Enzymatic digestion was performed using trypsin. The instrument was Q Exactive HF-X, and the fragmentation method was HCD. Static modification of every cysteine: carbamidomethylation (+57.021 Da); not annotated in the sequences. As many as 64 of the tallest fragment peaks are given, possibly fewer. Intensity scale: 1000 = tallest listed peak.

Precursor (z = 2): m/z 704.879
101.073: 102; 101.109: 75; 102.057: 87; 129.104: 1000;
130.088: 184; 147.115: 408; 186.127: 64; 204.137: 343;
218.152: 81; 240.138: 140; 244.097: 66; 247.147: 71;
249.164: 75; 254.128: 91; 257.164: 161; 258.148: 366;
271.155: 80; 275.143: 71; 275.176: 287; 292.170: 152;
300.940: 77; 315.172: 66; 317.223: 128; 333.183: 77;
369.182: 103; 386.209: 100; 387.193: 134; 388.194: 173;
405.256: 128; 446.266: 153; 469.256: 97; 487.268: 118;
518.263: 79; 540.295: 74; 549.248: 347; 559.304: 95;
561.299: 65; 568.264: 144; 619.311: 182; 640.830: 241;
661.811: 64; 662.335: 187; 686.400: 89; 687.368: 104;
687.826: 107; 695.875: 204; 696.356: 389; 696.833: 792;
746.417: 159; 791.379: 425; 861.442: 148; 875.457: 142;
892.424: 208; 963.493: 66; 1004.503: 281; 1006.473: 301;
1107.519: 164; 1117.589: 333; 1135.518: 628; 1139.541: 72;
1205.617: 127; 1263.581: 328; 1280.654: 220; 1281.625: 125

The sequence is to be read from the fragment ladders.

For the precursor at m/z 704.879 in charge state 2+, the neutral mass is 1407.743 Da.

We read the y series from the C-terminus, starting from water plus a proton (19.018):
y1 147.115: +128.097 = K
y2 204.137: +57.022 = G
y3 333.183: +129.046 = E
y4 446.266: +113.083 = L/I
y5 561.299: +115.033 = D
y7 746.417: +185.118 = perhaps G + K (order unknown)
y8 875.457: +129.040 = E
y9 1004.503: +129.046 = E
y10 1117.589: +113.086 = L/I
y11 1280.654: +163.065 = Y
Last y ion to MH+: 128.10 = K

Reading the b ions from the N-terminus, with a proton (1.007) as the start:
b2 292.170: +291.163 = perhaps K + Y (order unknown)
b3 405.256: +113.086 = L/I
b? 963.493: +558.237 = an open gap
b? 1205.617: +242.124 = perhaps E + L/I, or K + N (order unknown)
(MH+ - H2O) less the final b ion: 185.12 = perhaps G + K (order unknown)

Putting the steps together: KYLEE[185.118 Da]DLEGK. This is not a full sequence. Read L as L or I.

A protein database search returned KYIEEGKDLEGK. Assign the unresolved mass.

185.118 Da is GK, whose residues add up to 185.116.
The peptide's calculated mass is 1407.725 Da.

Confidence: very strong
Peak identities: y1-H2O (129.104), y1 (147.115), y2 (204.137), y10 (1117.589), y9 (1004.503), y11++ (640.830), y11 (1280.654), precursor-H2O++ (695.875), y1-NH3 (130.088), y7 (746.417), y4 (446.266), b2 (292.170), y8 (875.457), b3 (405.256), b10 (1205.617), y10++ (559.304), immonium E (102.057), y3 (333.183), a1 (101.109), b2-NH3 (275.143), b8 (963.493), y3-H2O (315.172), y5 (561.299), y2-H2O (186.127)
Probably mixed in: NRYDLETNEQK, 2+, precursor 705.35. Ions: b2 (271.155), y2 (275.176), y4 (518.263), b4 (549.248), y5 (619.311), b5 (662.335), b6 (791.379), y7 (861.442), b7 (892.424), b8 (1006.473), b9 (1135.518), y9 (1139.541), b10 (1263.581)